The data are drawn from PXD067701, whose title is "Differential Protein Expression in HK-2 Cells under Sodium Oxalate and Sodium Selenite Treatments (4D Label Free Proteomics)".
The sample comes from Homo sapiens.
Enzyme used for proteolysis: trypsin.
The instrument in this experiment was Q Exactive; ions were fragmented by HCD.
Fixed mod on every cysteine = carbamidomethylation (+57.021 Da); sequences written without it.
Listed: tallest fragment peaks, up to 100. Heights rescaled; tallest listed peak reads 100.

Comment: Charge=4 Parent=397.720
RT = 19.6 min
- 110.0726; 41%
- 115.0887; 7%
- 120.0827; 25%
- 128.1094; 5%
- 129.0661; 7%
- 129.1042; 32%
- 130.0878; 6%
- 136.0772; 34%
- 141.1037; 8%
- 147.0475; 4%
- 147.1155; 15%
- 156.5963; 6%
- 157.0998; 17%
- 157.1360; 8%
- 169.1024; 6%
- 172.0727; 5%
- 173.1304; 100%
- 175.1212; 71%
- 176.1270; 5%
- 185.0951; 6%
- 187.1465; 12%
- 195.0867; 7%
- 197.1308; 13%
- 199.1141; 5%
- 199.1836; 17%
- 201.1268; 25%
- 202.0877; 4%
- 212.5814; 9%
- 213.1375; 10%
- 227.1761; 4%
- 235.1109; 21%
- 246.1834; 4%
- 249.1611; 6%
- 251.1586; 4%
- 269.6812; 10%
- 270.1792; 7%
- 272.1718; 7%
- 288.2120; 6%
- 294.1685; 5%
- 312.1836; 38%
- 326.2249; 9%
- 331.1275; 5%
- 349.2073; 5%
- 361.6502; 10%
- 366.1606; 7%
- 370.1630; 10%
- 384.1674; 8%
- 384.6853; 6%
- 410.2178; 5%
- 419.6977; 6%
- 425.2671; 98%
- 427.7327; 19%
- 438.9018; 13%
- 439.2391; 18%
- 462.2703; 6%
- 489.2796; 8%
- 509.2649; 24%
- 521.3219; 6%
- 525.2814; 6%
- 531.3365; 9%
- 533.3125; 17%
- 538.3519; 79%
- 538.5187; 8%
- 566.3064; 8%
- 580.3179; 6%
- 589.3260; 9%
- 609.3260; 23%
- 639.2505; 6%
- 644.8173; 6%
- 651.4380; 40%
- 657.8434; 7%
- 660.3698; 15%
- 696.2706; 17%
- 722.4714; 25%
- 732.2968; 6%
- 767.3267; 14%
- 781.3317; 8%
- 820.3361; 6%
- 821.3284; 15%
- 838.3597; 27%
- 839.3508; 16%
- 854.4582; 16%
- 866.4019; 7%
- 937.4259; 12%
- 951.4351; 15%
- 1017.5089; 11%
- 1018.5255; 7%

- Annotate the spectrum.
  110.07 is imm H, 129.10 is a2, 156.60 is y2(2+), 157.10 is b2, 175.12 is y1, 213.14 is y3(2+), 269.68 is y4(2+), 294.17 is y2-H2O, 312.18 is y2, 326.22 is y5(2+), 331.13 is SNE internal, 425.27 is y3, 521.32 is y4-NH3, 538.35 is y4, 651.44 is y5, 722.47 is y6, 937.43 is b10

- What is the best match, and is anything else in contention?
  VGNGHSNEAALILHR
Confidence: 99%

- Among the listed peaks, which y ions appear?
  y1, y2, y3, y4, y5 and y6.